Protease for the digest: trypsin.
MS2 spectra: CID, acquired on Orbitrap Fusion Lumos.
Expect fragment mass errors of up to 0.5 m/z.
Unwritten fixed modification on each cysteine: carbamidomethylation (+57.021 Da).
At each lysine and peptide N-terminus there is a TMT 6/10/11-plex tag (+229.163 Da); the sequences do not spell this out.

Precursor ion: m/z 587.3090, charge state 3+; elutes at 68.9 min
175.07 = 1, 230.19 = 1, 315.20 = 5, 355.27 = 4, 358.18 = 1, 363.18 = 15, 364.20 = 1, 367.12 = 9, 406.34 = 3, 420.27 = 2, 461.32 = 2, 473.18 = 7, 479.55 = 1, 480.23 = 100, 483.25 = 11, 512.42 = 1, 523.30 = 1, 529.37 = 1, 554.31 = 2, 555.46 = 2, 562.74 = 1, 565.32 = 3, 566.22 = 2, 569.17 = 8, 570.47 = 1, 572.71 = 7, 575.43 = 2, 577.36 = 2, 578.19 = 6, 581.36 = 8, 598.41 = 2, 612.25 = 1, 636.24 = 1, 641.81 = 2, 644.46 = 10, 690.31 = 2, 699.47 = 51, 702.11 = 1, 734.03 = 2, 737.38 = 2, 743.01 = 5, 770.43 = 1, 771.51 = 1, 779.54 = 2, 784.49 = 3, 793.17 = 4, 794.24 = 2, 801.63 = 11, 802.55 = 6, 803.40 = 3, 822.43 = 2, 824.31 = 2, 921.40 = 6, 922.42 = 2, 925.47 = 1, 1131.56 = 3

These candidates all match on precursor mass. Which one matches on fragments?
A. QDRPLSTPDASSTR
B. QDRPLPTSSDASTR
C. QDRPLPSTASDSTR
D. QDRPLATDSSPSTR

Answer C: QDRPLPSTASDSTR. Matches among the b and y ions: 19 for A, 19 for B, 23 for C and 17 for D.

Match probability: 99%
Ion assignments:
| m/z | ion |
|---|---|
| 363.18 | y3+ |
| 565.32 | y5+ |
| 737.38 | y7+ |
| 824.31 | y8+ |
| 921.40 | y9+ |
| 1131.56 | y11+ |
| 644.46 | y12++ |
| 473.18 | b2+ |
| 315.20 | b3++ |
| 699.47 | b11++ |
| 743.01 | b12++ |
| 822.43 | b5-NH3+ |
| 690.31 | b11-H2O++ |
| 784.49 | b13-H2O++ |
| 581.36 | prec-H2O+++ |
| 364.20 | y3+ M+1 |
| 922.42 | y9+ M+1 |